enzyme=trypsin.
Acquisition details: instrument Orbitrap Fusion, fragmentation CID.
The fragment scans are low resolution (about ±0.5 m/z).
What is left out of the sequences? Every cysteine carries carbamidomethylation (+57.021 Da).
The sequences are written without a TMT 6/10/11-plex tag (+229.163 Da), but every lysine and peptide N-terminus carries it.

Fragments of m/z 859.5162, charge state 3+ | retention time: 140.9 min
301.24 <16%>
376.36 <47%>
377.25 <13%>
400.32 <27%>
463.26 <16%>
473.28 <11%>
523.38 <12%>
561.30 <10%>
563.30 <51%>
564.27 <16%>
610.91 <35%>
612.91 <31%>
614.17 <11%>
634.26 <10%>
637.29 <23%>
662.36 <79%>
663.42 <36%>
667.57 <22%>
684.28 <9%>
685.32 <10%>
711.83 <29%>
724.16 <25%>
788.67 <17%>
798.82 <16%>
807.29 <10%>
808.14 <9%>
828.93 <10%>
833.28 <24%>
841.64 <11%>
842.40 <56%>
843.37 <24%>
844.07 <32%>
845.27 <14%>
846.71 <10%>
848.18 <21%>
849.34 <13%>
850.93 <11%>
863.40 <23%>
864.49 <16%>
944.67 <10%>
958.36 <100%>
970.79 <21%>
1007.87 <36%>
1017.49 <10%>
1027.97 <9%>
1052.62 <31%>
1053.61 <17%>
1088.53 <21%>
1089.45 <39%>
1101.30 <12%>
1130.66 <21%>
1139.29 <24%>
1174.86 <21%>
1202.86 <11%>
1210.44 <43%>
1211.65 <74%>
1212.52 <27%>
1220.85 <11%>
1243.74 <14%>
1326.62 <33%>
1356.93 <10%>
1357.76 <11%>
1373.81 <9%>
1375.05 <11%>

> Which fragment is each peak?
376.36  y1 +K
523.38  y2 +F
637.29  y3 +N
863.40  y5 +PE
1220.85  y6 +K
610.91  y6^2
667.57  y7^2 +L
724.16  y8^2 +I
788.67  y9^2 +E
958.36  y12^2 +PLE
1007.87  y13^2 +V
1089.45  y14^2 +Y
301.24  b1 +A
400.32  b2 +V
563.30  b3 +Y
662.36  b4 +V
1130.66  b8
1243.74  b9 +I
1356.93  b10 +L
970.79  b13^2 +KPE
1027.97  b14^2 +N
1101.30  b15^2 +F
377.25  y1+i
564.27  b3+i
663.42  b4+i
864.49  y5+i

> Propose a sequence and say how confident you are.
AVYVPLEEILKPENFK (confidence 0.99)

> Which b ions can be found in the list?
b1, b2, b3, b4, b8, b9, b10, b13, b14 and b15.